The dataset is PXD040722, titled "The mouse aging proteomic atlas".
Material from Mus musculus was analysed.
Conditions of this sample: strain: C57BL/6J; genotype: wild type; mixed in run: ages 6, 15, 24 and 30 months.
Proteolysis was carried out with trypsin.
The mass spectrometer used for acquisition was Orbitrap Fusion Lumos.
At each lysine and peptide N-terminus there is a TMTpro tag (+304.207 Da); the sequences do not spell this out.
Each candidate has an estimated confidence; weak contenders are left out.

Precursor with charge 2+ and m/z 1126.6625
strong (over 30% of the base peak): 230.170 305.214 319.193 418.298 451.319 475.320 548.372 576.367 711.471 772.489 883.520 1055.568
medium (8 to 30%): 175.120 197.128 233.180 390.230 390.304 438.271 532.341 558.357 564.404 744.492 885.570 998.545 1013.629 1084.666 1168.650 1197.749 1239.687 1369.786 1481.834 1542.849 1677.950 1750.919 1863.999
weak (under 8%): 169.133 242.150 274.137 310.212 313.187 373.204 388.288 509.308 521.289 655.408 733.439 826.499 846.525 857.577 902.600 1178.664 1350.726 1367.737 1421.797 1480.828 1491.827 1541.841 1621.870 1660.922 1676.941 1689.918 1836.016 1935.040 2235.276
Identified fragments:
- 576.367: b3
- 451.319: y1
- 418.298: b1
- 772.489: b5
- 475.320: b2
- 711.471: y3
- 883.520: y5
- 305.214: intact tag
- 548.372: a3
- 1055.568: y7
- 885.570: b6
- 390.304: a1
- 564.404: y2
- 1013.629: b7
- 744.492: a5
- 1084.666: b8
- 1239.687: y9
- 1168.650: y8
- 558.357: b3-H2O
- 1369.786: b11
- 1197.749: b9
- 197.128: int(PV)
- 998.545: y6
- 438.271: int(PVLQ)
- 1350.726: y10-NH3
- 826.499: y4
- 509.308: int(PVLQA)
- 1367.737: y10
- 242.150: int(LQ)
- 310.212: int(PVL)
- 169.133: int(PV-CO)
- 1480.828: y11
- 313.187: int(LQA)
- 1676.941: y13
- 655.408: b4-H2O
- 857.577: a6
- 1541.841: b13
Potential peptides:
* LGTPVLQALGDGDFIK: confident
Chemical formula: C91[13C]14H172N20[15N]4O29
Theoretical neutral mass: 2251.3073 Da
Intensity explained: 73%
Bond coverage: 14 of 15
Source protein: Phosphoenolpyruvate carboxykinase [GTP], mitochondrial (Pck2, Q8BH04)
Position in protein: 194-209
Neutral mass: 2251.310 Da
Order not shown by the fragments: P4-V5